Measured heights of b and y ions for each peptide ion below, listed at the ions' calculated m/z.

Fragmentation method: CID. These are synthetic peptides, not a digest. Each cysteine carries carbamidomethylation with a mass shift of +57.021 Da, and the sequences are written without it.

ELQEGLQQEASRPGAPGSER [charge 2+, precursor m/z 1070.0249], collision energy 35
371.1925, int 5 "b3"
448.2150, int 1 "y4"
500.2351, int 7 "b4"
507.2598, int 2 "y10++"
542.7783, int 5 "y11++"
545.2678, int 31 "y5"
557.2566, int 4 "b5"
607.2996, int 2 "y12++"
616.3049, int 9 "y6"
670.3406, int 7 "b6"
671.3289, int 4 "y13++"
673.3264, int 9 "y7"
685.3389, int 2 "b12++"
733.8654, int 1 "b13++"
735.3582, int 6 "y14++"
762.3761, int 5 "b14++"
770.3792, int 100 "y8"
798.3992, int 5 "b7"
820.4109, int 71 "y16++"
884.9323, int 10 "y17++"
918.4478, int 5 "b18++"
926.4578, int 7 "b8"
926.4802, int 7 "y9"
948.9615, int 11 "y18++"
982.9691, int 5 "b19++"
1005.5036, int 75 "y19++"
1013.5123, int 11 "y10"
1055.5004, int 20 "b9"
1084.5494, int 14 "y11"
1126.5375, int 2 "b10"
1213.5696, int 5 "b11"
1213.5920, int 5 "y12"
1341.6505, int 9 "y13"
1369.6707, int 44 "b12"
1466.7234, int 2 "b13"
1469.7091, int 3 "y14"
1523.7449, int 8 "b14"
1594.7820, int 18 "b15"
1639.8147, int 2 "y16"
1691.8347, int 2 "b16"
1748.8562, int 3 "b17"
1896.9159, int 1 "y18"
1964.9308, int 18 "b19"

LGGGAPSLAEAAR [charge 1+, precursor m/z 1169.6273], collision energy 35
356.1928, int 2 "b5"
446.2358, int 7 "y4"
453.2456, int 6 "b6"
517.2729, int 12 "y5"
540.2776, int 7 "b7"
630.3569, int 19 "y6"
653.3617, int 15 "b8"
717.3890, int 5 "y7"
724.3988, int 12 "b9"
814.4418, int 94 "y8"
853.4414, int 15 "b10"
885.4789, int 30 "y9"
924.4785, int 26 "b11"
942.5003, int 34 "y10"
995.5156, int 20 "b12"
999.5218, int 100 "y11"
1056.5432, int 17 "y12"

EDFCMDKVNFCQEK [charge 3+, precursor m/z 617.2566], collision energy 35
245.0768, int 5 "b2"
276.1554, int 5 "y2"
282.6259, int 3 "y4++"
356.1602, int 18 "y5++"
392.1452, int 8 "b3"
404.2140, int 10 "y3"
413.1816, int 37 "y6++"
462.7158, int 3 "y7++"
513.2070, int 4 "b8++"
526.7633, int 25 "y8++"
552.1759, int 5 "b4"
564.2446, int 50 "y4"
570.2285, int 4 "b9++"
584.2768, int 90 "y9++"
643.7626, int 3 "b10++"
649.7970, int 100 "y10++"
683.2164, int 2 "b5"
711.3130, int 73 "y5"
723.7780, int 2 "b11++"
729.8124, int 44 "y11++"
787.8073, int 1 "b12++"
798.2433, int 2 "b6"
803.3466, int 41 "y12++"
825.3560, int 83 "y6"
860.8600, int 5 "y13++"
924.4244, int 4 "y7"
926.3383, int 4 "b7"
1025.4067, int 2 "b8"
1139.4496, int 1 "b9"
1167.5463, int 1 "y9"